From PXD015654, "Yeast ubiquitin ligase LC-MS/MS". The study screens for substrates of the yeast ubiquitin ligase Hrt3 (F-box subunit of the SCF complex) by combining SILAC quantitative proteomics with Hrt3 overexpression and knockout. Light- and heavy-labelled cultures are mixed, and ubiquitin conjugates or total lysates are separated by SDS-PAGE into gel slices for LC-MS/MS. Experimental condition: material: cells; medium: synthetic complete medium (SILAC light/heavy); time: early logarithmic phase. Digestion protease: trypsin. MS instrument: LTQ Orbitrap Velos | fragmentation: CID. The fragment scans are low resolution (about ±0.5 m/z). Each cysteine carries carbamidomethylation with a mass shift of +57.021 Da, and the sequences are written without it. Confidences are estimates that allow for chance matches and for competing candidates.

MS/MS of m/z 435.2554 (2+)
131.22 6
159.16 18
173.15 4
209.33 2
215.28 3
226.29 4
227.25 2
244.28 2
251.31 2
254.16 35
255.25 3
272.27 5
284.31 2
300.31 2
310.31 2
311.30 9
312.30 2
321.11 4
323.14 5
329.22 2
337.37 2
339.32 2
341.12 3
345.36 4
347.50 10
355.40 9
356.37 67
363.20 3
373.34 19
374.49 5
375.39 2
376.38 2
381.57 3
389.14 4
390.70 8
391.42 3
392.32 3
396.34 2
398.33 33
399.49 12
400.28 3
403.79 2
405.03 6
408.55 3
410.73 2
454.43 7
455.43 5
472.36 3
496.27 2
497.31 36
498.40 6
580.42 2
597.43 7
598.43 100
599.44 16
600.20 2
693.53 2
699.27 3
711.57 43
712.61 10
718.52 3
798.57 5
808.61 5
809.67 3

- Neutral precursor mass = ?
  868.496 Da; that is (m/z − 1.00728) times 2.

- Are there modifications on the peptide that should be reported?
  Yes, the peptide has a heavy SILAC label on K9.

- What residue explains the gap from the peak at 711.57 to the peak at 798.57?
  The spacing of 87.00 matches serine (S), whose residue mass is 87.03.

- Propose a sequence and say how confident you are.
  1. ASITVSGTK[+6.0201] | secure, 99%

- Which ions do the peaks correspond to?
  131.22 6 a2
159.16 18 b2
173.15 4 unknown
209.33 2 unknown
215.28 3 unknown
226.29 4 unknown
227.25 2 unknown
244.28 2 a3
251.31 2 unknown
254.16 35 y2 or b3-H2O
255.25 3 unknown
272.27 5 b3
284.31 2 unknown
300.31 2 unknown
310.31 2 unknown
311.30 9 y3
312.30 2 unknown
321.11 4 unknown
323.14 5 unknown
329.22 2 unknown
337.37 2 unknown
339.32 2 unknown
341.12 3 unknown
345.36 4 unknown
347.50 10 y7-H2O++
355.40 9 b4-H2O
356.37 67 y7++
363.20 3 unknown
373.34 19 b4
374.49 5 b4 iso1
375.39 2 unknown
376.38 2 unknown
381.57 3 unknown
389.14 4 unknown
390.70 8 unknown
391.42 3 unknown
392.32 3 unknown
396.34 2 unknown
398.33 33 y4
399.49 12 y4 iso1
400.28 3 unknown
403.79 2 unknown
405.03 6 unknown
408.55 3 unknown
410.73 2 unknown
454.43 7 b5-H2O
455.43 5 unknown
472.36 3 b5
496.27 2 unknown
497.31 36 y5
498.40 6 y5 iso1
580.42 2 unknown
597.43 7 unknown
598.43 100 y6
599.44 16 y6 iso1
600.20 2 unknown
693.53 2 unknown
699.27 3 unknown
711.57 43 y7
712.61 10 y7 iso1
718.52 3 unknown
798.57 5 y8
808.61 5 unknown
809.67 3 unknown

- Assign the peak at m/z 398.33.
  m/z 398.33 is y4: the last 4 residues (SGTK), charge 1+.

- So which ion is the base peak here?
  The peak at m/z 598.43 is assigned to y6, which represents the last 6 residues (TVSGTK), charge 1+.

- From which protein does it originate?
  RNA-binding protein SRO9 (SRO9, P25567), residues 85 to 93.